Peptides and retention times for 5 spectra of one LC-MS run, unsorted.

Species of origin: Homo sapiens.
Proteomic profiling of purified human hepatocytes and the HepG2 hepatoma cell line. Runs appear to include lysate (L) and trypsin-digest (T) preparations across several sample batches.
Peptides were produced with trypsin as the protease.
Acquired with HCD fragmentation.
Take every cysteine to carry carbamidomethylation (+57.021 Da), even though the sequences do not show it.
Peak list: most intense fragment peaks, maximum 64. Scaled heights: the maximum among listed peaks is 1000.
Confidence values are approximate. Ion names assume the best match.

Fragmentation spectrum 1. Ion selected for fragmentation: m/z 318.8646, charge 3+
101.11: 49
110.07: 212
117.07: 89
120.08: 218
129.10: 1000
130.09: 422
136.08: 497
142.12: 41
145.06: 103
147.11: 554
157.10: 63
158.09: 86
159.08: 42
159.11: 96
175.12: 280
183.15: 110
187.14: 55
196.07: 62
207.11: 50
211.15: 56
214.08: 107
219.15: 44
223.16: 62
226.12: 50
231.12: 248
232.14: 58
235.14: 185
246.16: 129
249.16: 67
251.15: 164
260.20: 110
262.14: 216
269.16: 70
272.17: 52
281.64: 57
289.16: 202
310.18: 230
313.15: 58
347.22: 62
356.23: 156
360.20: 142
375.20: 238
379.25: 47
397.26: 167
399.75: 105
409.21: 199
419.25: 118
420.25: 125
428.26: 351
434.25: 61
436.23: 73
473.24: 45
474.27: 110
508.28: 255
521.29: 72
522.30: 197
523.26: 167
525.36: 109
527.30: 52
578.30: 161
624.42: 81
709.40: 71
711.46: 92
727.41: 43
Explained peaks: Imm-K at 101.11; Imm-H at 110.07; a2 at 129.10; y1-17 at 130.09; y1 at 147.11; b2 at 157.10; b3-18 at 226.12; y2 at 260.20; b4-18 at 313.15; y6-18(2+) at 347.22; y6(2+) at 356.23; y3-18 at 379.25; y3 at 397.26; y7(2+) at 399.75; y8-18(2+) at 419.25; y8(2+) at 428.26; y4 at 525.36; y5 at 624.42; y6 at 711.46
Rank 1: VGSSVKHLK, probability 99%
tR = 10.4 min

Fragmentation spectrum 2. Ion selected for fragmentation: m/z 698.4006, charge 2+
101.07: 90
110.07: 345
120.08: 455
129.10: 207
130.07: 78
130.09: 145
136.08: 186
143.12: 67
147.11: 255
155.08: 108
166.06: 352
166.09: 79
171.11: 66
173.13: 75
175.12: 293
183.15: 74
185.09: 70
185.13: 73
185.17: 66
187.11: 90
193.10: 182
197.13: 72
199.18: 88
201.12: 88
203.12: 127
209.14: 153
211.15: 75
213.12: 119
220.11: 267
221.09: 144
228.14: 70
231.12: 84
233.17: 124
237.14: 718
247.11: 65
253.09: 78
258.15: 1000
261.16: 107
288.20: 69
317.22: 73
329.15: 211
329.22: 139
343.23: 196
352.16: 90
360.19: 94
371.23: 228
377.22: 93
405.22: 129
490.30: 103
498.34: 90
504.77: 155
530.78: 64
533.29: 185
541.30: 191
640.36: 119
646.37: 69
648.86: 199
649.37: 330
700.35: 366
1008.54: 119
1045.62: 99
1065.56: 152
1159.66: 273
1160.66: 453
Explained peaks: Imm-H at 110.07; y1-18 at 129.10; y1-17 at 130.09; y1 at 147.11; a2 at 209.14; b2 at 237.14; y3 at 317.22; b3 at 352.16; y7-18(2+) at 371.23; y5 at 533.29; y12-17(2+) at 640.36; y6 at 646.37; y12(2+) at 648.86; y11 at 1159.66
Rank 1: VHN(+0.98)ATLILSEGLK, probability 99%
tR = 148.5 min

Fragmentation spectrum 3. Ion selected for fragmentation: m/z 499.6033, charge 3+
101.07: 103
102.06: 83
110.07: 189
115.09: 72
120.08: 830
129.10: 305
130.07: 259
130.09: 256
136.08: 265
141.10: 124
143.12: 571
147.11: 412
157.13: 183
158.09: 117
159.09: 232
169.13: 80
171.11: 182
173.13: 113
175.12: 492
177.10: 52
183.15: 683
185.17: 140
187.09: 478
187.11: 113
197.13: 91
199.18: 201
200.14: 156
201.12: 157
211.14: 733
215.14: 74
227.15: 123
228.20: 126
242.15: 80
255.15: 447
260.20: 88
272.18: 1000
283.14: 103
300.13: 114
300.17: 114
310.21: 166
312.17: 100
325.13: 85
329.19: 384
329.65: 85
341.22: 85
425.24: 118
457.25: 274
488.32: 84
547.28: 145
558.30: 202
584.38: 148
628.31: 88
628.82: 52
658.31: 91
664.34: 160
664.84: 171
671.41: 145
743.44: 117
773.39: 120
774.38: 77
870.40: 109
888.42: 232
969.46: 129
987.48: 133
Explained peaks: Imm-Q at 101.07; y1-17 at 158.09; Imm-W at 159.09; y1 at 175.12; b2 at 300.17; int(PLV) at 310.21; y3-17 at 312.17; y3 at 329.19; int(PLVN(+0.98)) at 425.24; y4 at 457.25; y5 at 558.30; y8 at 773.39; y9-18 at 870.40; y9 at 888.42; y10 at 987.48
Rank 1: WIPLVN(+0.98)GGTTQGPR, probability 99%
tR = 127.1 min

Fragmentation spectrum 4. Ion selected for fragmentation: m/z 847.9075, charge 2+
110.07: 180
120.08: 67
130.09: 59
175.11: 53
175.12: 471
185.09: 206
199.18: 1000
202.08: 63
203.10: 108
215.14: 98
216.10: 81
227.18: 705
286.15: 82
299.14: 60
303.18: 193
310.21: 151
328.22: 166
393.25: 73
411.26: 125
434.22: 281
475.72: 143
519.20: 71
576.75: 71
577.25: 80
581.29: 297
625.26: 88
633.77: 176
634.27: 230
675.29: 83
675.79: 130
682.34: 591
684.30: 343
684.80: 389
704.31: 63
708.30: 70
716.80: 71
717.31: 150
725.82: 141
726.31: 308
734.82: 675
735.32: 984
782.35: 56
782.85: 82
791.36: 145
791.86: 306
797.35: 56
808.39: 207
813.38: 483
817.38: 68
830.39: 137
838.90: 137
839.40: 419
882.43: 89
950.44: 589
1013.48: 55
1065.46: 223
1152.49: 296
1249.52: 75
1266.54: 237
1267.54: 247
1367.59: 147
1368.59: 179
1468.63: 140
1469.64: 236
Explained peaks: Imm-H at 110.07; Imm-F at 120.08; int(TT-28) at 175.11; y1 at 175.12; int(TT-18) at 185.09; a2 at 199.18; int(NS) at 202.08; int(TT) at 203.10; int(LT) at 215.14; int(TN) at 216.10; b2 at 227.18; y2-17 at 286.15; y2 at 303.18; b3-18 at 310.21; b3 at 328.22; b4-18 at 411.26; y3 at 434.22; y7(2+) at 475.72; y9(2+) at 576.75; y9(2+)+i at 577.25; y4 at 581.29; y10-17(2+) at 625.26; y10(2+) at 633.77; y10(2+)+i at 634.27; y11-18(2+) at 675.29; y11-18(2+)+i at 675.79; y5 at 682.34; y11(2+) at 684.30; y11(2+)+i at 684.80; y12-18(2+) at 725.82; y12(2+) at 734.82; y12(2+)+i at 735.32; y13-18(2+) at 782.35; y13-17(2+) at 782.85; y13(2+) at 791.36; y6 at 813.38; precursor-18(2+) at 838.90; precursor-17(2+) at 839.40; b8 at 882.43; y7 at 950.44; y8 at 1065.46; y9 at 1152.49; y10-17 at 1249.52; y10 at 1266.54; y10+i at 1267.54; y11 at 1367.59; y11+i at 1368.59; y12 at 1468.63; y12+i at 1469.64
Rank 1: LLTTNSDHMTFMQR, probability 99%
tR = 85.8 min

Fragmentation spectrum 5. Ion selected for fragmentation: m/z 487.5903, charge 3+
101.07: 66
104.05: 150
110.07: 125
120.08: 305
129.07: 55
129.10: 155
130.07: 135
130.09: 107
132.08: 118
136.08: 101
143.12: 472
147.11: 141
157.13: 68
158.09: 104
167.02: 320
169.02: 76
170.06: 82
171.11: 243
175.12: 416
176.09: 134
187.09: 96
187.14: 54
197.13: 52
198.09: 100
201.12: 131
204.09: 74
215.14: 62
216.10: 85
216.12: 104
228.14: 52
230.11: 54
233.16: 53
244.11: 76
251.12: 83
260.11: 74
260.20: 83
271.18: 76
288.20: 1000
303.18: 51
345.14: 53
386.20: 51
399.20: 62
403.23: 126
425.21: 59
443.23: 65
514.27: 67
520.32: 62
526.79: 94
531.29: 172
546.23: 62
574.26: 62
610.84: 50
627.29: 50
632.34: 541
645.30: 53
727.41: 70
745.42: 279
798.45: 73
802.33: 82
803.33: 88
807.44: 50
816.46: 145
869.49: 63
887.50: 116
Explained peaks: Imm-Q at 101.07; Imm-M at 104.05; int(AG) at 129.07; a2 at 143.12; y1-17 at 158.09; b2 at 171.11; y1 at 175.12; int(LT-28) at 187.14; int(LT-18) at 197.13; int(LT) at 215.14; b3 at 228.14; int(TQ) at 230.11; int(AGM) at 260.11; y2-17 at 271.18; y2 at 288.20; b5 at 386.20; y3 at 403.23; b6-18 at 425.21; b6 at 443.23; y4-17 at 514.27; y4 at 531.29; b7 at 574.26; b8-18 at 627.29; y5 at 632.34; y6-18 at 727.41; y6 at 745.42; y7-18 at 798.45; y7 at 816.46; y8-18 at 869.49; y8 at 887.50
Rank 1: VAGSAGMAALTQDIR, probability 99%
tR = 111.1 min